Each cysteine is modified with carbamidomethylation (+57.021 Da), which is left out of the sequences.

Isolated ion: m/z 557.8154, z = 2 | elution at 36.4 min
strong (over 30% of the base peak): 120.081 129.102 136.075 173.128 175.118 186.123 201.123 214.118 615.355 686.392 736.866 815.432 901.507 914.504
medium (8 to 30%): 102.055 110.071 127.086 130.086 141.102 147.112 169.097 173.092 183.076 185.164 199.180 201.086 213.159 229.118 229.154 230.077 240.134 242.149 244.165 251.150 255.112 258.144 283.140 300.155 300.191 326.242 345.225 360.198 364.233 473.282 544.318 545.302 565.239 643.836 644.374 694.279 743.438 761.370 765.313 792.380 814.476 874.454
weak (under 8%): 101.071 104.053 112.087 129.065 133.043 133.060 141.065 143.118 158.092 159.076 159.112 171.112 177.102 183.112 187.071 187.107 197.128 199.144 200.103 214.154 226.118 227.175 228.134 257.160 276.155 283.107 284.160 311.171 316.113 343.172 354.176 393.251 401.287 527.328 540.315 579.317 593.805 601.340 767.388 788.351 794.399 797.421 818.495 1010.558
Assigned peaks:
102.055 imm. E
112.087 imm. R-NH3
158.092 y1-NH3
173.128 a2
175.118 y1
183.112 b2-H2O
201.123 b2
214.118 int. AAA
300.155 int. VEA
300.191 b3
343.172 y3-NH3
360.198 y3
473.282 y4
544.318 y5
615.355 y6
686.392 y7
797.421 y8-H2O
815.432 y8
914.504 y9
1010.558 y10-NH3
Possible sequences:
* SLVEAAAINAR	0.99
Modified residues: none
Calculated mass: 1113.6142 Da
Matched intensity: 35%
Bond coverage: 8 of 10
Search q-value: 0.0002
Protein: WASH complex subunit 5-like (LOC116289311, A0A6P8HA80)
Precursor neutral mass: 1113.616 Da
Residues the ladder does not order: S1-L2, N9-A10

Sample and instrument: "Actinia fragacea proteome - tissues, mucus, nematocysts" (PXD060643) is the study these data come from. This sample is of Actinia fragacea origin. Sample details: material: nematocysts; extract: SDT buffer protein extract, trypsin digest. Protein digestion was performed with trypsin. The mass spectrometer was Q Exactive HF.